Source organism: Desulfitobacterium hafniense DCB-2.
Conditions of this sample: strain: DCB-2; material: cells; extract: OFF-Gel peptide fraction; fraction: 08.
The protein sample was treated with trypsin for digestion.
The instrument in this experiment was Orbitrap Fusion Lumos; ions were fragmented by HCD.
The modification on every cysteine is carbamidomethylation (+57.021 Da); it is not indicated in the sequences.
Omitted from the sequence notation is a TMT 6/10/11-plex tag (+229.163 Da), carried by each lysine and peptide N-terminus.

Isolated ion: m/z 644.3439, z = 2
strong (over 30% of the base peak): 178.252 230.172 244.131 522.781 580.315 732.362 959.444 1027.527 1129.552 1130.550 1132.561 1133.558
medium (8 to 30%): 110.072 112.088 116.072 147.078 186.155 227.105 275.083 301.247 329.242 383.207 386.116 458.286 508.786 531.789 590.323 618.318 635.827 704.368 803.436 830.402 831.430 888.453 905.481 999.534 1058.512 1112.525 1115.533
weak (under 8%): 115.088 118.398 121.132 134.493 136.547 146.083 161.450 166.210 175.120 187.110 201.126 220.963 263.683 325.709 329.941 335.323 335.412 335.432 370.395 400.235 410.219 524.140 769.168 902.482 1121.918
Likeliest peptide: VECNVGRPQ - 99%
Elemental formula: C50[13C]4H91N16[15N]O17S
Theoretical neutral mass: 1286.6604 Da
Precursor error: +10.0 ppm
Bonds covered: 8 of 8
Species: Desulfitobacterium hafniense
Measured neutral mass: 1286.673 Da
Identified fragments: y1 = 147.08; y2 = 244.13; y3 = 400.24; y7 = 830.40; y8 = 959.44; b1 = 329.24; b2 = 458.29; b3 = 618.32; b4 = 732.36; b5 = 831.43; b6 = 888.45; b7^2 = 522.78; y2-NH3 = 227.11; y3-NH3 = 383.21; b7-NH3 = 1027.53; a1 = 301.25; a3 = 590.32; a4 = 704.37; a5 = 803.44; p-NH3^2 = 635.83; int CN = 275.08; imm. R-NH3 = 112.09; tag ion = 230.17